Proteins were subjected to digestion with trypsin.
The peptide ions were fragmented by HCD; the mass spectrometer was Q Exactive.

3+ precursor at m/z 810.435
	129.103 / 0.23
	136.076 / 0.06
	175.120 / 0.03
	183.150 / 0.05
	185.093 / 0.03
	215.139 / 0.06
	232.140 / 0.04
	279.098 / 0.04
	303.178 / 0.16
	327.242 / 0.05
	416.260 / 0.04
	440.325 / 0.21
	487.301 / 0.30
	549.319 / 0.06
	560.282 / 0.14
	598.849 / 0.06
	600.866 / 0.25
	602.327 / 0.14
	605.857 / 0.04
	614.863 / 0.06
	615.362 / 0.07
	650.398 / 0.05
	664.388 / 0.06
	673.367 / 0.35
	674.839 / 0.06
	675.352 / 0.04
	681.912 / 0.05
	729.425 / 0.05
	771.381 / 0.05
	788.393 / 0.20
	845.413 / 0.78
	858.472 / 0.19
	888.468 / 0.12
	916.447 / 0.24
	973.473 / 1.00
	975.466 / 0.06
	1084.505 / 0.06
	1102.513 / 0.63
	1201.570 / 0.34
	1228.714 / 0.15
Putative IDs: {"KVVITKDETTIVEGAGDADAIAGR": "99%"}
Modifications: none; Molecular formula: C103H177N29O38; Calculated monoisotopic mass: 2428.2809 Da; Matched intensity: 77%; Bond coverage: 15 of 23
Assignments:
	129.103 / 0.23 ?
	136.076 / 0.06 ?
	175.120 / 0.03 y1
	183.150 / 0.05 ?
	185.093 / 0.03 ?
	215.139 / 0.06 internal-IT
	232.140 / 0.04 y2
	279.098 / 0.04 ?
	303.178 / 0.16 y3
	327.242 / 0.05 b3
	416.260 / 0.04 y4
	440.325 / 0.21 b4
	487.301 / 0.30 y5
	549.319 / 0.06 b10-18^2+
	560.282 / 0.14 ?
	598.849 / 0.06 ?
	600.866 / 0.25 ?
	602.327 / 0.14 y6
	605.857 / 0.04 b11-18^2+
	614.863 / 0.06 b11^2+
	615.362 / 0.07 b11^2+ isotope
	650.398 / 0.05 ?
	664.388 / 0.06 b12^2+
	673.367 / 0.35 y7
	674.839 / 0.06 ?
	675.352 / 0.04 ?
	681.912 / 0.05 ?
	729.425 / 0.05 ?
	771.381 / 0.05 ?
	788.393 / 0.20 y8
	845.413 / 0.78 y9
	858.472 / 0.19 ?
	888.468 / 0.12 ?
	916.447 / 0.24 y10
	973.473 / 1.00 y11
	975.466 / 0.06 ?
	1084.505 / 0.06 y12-18
	1102.513 / 0.63 y12
	1201.570 / 0.34 y13
	1228.714 / 0.15 b11